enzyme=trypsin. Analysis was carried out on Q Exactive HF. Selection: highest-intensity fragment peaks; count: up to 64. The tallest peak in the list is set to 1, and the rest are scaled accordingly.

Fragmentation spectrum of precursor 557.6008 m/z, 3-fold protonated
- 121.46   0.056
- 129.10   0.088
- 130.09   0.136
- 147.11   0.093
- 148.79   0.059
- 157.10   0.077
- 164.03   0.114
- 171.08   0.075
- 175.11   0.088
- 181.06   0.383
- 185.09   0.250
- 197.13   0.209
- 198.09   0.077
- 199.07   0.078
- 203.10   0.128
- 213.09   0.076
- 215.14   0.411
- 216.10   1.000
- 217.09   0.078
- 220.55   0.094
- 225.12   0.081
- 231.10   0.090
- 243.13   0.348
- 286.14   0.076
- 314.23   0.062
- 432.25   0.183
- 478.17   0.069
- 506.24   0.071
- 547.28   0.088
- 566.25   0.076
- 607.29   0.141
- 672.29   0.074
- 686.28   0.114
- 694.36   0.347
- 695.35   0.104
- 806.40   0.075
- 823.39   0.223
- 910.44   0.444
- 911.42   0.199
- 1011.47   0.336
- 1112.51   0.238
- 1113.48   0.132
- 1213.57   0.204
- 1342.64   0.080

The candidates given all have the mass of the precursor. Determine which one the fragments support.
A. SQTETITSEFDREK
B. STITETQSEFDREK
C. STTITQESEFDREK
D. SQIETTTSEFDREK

Candidate D. Series b and y, matched ions: 9 for A, 6 for B, 6 for C and 12 for D.

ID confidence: firm, 99%
Annotated peaks:
| m/z | ion |
|---|---|
| 129.10 | y1-H2O |
| 130.09 | y1-NH3 |
| 147.11 | y1 |
| 175.11 | internal-TT-CO |
| 185.09 | internal-TT-H2O |
| 198.09 | b2-H2O |
| 199.07 | b2-NH3 |
| 203.10 | internal-TT |
| 213.09 | internal-ET-H2O |
| 215.14 | internal-IE-CO |
| 216.10 | b2 |
| 225.12 | internal-IE-H2O |
| 231.10 | internal-ET |
| 243.13 | internal-IE |
| 432.25 | y3 |
| 506.24 | y8++ |
| 547.28 | y4 |
| 607.29 | y10++ |
| 694.36 | y5 |
| 823.39 | y6 |
| 910.44 | y7 |
| 1011.47 | y8 |
| 1112.51 | y9 |
| 1213.57 | y10 |